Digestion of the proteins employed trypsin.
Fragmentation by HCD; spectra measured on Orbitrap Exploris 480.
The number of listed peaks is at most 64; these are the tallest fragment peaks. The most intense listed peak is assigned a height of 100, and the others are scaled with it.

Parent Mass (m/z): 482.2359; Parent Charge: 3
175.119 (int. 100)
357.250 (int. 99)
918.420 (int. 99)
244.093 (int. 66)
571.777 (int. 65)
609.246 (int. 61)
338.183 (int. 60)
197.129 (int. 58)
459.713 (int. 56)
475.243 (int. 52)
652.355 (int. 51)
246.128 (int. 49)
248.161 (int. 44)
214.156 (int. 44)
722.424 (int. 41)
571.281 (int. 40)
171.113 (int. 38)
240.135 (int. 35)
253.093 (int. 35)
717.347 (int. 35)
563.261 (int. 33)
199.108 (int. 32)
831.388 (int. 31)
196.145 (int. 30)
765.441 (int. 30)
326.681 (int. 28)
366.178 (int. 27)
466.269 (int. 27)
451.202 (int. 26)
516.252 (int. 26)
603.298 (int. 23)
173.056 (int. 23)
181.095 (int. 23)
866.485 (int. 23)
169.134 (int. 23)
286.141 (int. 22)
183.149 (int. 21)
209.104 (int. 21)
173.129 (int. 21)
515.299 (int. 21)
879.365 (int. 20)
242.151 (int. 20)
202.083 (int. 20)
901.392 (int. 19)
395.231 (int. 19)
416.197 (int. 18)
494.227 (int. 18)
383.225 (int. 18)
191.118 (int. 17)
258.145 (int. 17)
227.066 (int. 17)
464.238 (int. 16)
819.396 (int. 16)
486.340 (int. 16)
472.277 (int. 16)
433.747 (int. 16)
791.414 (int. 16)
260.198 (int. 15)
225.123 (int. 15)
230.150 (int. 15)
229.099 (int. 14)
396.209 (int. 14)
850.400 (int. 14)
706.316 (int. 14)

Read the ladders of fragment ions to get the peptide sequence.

With m/z 482.2359 and charge 3+, the precursor has a neutral mass of 1443.686 Da.

y ions in order from the C-terminus, measured from water plus a proton (19.018):
y1 175.119: +156.101 = R
y2 338.183: +163.064 = Y
y3 475.243: +137.060 = H
y4 603.298: +128.055 = Q
y5 717.347: +114.049 = N
y6 831.388: +114.041 = N
y7 918.420: +87.032 = S
Last y ion to MH+: 526.27 = a gap, left open

b-ion series, N-terminus onward, starting at 1.007 (a proton):
b2 173.056: +172.049 = possibly D + G (order not shown)
b3 286.141: +113.085 = L/I

Across the two ladders, b 286.141 to the complement of y 918.420: 241.14 = possibly L/I + Q (order not shown)

The steps fix [gap 172.049]L[gap 241.14]SNNQHYR, where a mass stands for residues that they leave open. I and L are not distinguished.

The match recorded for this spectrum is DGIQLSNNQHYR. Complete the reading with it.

172.049: DG, 172.048 by calculation
241.14: QL, 241.143 by calculation
The whole peptide comes to 1443.685 Da, against 1443.686 measured.

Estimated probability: 99%
What each peak is:
y1 175.119
y2 338.183
y3 475.243
y4 603.298
y5 717.347
y6 831.388
y6 2+ 416.197
y7 918.420
y7 2+ 459.713
y8 2+ 516.252
b2 173.056
b3 286.141
y7-NH3 901.392
y7-NH3 2+ 451.202
y9-H2O 2+ 571.281
y9-NH3 2+ 571.777
a3 258.145